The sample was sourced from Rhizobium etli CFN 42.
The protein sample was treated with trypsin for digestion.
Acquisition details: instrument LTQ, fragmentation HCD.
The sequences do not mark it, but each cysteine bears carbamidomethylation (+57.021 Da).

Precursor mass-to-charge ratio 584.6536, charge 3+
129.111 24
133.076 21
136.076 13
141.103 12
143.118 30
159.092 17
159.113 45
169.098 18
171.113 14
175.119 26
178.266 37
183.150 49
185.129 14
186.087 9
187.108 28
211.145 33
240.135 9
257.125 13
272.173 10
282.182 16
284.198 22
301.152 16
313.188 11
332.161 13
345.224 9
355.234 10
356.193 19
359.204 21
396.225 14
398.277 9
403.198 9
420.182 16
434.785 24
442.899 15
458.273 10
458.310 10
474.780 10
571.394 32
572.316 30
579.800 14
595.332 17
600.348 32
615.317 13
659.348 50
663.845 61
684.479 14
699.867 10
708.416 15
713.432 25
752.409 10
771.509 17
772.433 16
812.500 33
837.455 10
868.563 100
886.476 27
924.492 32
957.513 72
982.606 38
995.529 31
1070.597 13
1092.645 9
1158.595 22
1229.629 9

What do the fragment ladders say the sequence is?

Neutral mass 1750.939 Da (precursor m/z 584.6536, 3+).

y series, C-terminal end first, starting from the mass of water plus a proton (19.018):
y1 175.119: +156.101 = R
y2 272.173: +97.054 = P
y3 359.204: +87.031 = S
y4 458.273: +99.069 = V
y5 595.332: +137.059 = H
y6 708.416: +113.084 = L/I
y7 837.455: +129.039 = E
y8 924.492: +87.037 = S
y9 995.529: +71.037 = A
y10 1158.595: +163.066 = Y
y11 1229.629: +71.034 = A
From the end of the y ladder to the whole peptide (MH+): 522.32 = residues left unassigned

b ions read from the N-terminal end; the starting point is a proton (1.007):
b2 171.113: +170.106 = possibly A + V, or G + L/I
b3 284.198: +113.085 = L/I
b4 355.234: +71.036 = A

Across the two ladders, b 355.234 to the complement of y 1229.629: 168.09 = possibly A + P

Sequence with mass gaps: (170.106 Da)LA(168.09 Da)AYASELHVSPR. I and L are not distinguished.

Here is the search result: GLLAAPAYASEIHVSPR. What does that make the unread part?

GL accounts for the 170.106 gap (calc. 170.106).
AP accounts for the 168.09 gap (calc. 168.090).
Its calculated mass is 1750.937 Da, and the precursor gives 1750.939.

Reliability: 99%
Ion assignments:
- y1, 175.12
- y2, 272.17
- y3, 359.20
- y4, 458.27
- y5, 595.33
- y6, 708.42
- y7, 837.46
- y8, 924.49
- y9, 995.53
- y10, 1158.60
- y10++, 579.80
- y11, 1229.63
- y11++, 615.32
- y12++, 663.85
- b2, 171.11
- b3, 284.20
- b4, 355.23
- a2, 143.12
- int AAP, 240.14
- int PAY, 332.16
- int APAY, 403.20
- immonium Y, 136.08
Likely also present: SVNPSILIVAR (2+, m/z 584.86): b2 187.11, b3 301.15, y3 345.22, y4 458.31, y5 571.39, y6 684.48, y7 771.51, y8 868.56, y9 982.61